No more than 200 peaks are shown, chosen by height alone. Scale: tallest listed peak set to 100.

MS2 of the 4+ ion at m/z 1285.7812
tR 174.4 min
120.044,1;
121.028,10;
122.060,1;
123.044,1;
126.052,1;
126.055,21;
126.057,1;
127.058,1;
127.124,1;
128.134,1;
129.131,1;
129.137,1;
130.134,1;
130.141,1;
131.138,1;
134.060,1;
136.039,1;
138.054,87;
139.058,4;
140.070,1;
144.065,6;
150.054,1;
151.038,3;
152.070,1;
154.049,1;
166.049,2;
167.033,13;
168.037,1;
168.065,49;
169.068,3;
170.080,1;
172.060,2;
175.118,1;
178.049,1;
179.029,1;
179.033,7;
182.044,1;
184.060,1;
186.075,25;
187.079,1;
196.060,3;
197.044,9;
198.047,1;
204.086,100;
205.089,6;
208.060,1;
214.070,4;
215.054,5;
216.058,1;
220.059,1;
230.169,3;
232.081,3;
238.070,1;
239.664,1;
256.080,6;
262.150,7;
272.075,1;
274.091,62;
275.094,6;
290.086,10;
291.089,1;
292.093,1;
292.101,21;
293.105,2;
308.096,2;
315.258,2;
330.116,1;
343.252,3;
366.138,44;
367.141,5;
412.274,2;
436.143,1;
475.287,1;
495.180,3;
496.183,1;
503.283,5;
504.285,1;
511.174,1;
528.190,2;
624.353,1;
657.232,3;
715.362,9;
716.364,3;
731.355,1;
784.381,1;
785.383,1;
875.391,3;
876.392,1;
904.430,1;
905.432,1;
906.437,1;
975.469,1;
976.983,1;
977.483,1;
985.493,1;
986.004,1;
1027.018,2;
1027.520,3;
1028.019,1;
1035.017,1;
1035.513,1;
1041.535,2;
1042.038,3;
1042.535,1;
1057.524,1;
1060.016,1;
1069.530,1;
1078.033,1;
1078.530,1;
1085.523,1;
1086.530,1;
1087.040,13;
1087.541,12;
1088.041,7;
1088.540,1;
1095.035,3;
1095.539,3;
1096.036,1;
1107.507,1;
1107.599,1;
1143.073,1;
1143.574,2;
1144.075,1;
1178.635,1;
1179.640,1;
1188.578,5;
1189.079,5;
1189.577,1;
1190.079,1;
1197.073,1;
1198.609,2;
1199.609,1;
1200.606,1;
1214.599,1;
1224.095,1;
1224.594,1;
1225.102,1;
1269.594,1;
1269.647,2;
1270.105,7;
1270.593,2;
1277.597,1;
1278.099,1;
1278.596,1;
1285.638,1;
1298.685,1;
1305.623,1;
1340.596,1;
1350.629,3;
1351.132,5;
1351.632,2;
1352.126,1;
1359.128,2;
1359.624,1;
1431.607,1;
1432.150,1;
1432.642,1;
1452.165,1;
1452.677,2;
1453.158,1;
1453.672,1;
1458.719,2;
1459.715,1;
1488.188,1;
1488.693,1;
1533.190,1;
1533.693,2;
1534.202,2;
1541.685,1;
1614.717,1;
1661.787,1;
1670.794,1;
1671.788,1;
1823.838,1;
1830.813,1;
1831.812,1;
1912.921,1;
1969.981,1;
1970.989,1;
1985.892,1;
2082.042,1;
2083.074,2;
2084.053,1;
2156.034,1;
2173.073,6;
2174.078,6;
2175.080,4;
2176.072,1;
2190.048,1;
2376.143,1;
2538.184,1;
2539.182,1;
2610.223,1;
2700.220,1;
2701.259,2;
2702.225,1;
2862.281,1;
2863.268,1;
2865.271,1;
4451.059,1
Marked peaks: 127.124 is reporter ion, 128.134 is reporter ion, 129.131 is reporter ion, 129.137 is reporter ion, 130.134 is reporter ion, 130.141 is reporter ion, 131.138 is reporter ion, 138.054 is ox HexNAc fragment, 139.058 is ox HexNAc fragment 13C, 144.065 is ox HexNAc fragment, 168.065 is ox HexNAc-2H2O, 169.068 is ox HexNAc-2H2O 13C, 186.075 is ox HexNAc-H2O, 187.079 is ox HexNAc-H2O 13C, 204.086 is ox HexNAc, 205.089 is ox HexNAc 13C, 230.169 is tag ion, 262.150 is y2, 274.091 is ox NeuAc-H2O, 275.094 is ox NeuAc-H2O 13C, 290.086 is ox NeuGc-H2O, 291.089 is ox NeuGc-H2O 13C, 292.101 is ox NeuAc, 293.105 is ox NeuAc 13C, 308.096 is ox NeuGc, 315.258 is a1, 343.252 is b1, 366.138 is ox HexHexNAc, 367.141 is ox HexHexNAc 13C, 475.287 is a2, 503.283 is b2, 504.285 is b2 13C, 528.190 is ox Hex2HexNAc, 657.232 is ox HexHexNAcNeuAc, 715.362 is b4, 716.364 is b4 13C, 875.391 is b5, 876.392 is b5 13C, 985.493 is Y0 2+, 1085.523 is b7, 1086.530 is b7 13C, 1087.040 is Y1 2+, 1087.541 is Y1 2+ 13C, 1088.041 is Y1 2+ 13C2, 1088.540 is Y1 2+ 13C3, 1188.578 is Y2 2+, 1189.079 is Y2 2+ 13C, 1189.577 is Y2 2+ 13C2, 1190.079 is Y2 2+ 13C3, 1198.609 is b8, 1199.609 is b8 13C, 1200.606 is b8 13C2, 1269.594 is Y3 2+, 1269.647 is b9, 1270.105 is Y3 2+ 13C, 1350.629 is Y4 2+, 1351.132 is Y4 2+ 13C, 1351.632 is Y4 2+ 13C2, 1352.126 is Y4 2+ 13C3, 2173.073 is Y1, 2174.078 is Y1 13C, 2175.080 is Y1 13C2, 2176.072 is Y1 13C3
Ranked matches:
- [+229.1629]-LC[+57.0215]PDC[+57.0215]PLLAPLN[+3168.0904]DSR with an M+2 precursor (very likely)
Theoretical neutral mass: 5137.0868 Da
Intensity explained: 73%
Measured neutral mass: 5139.096 Da (M+2 peak)

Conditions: The material is from Homo sapiens. Recorded for this sample: material: cells; medium: IMDM with GlutaMAX and 10% fetal bovine serum; extract: pSer/pThr phosphopeptides (Ti4+-IMAC). The digesting enzyme was trypsin. Acquisition: HCD on Q Exactive Plus.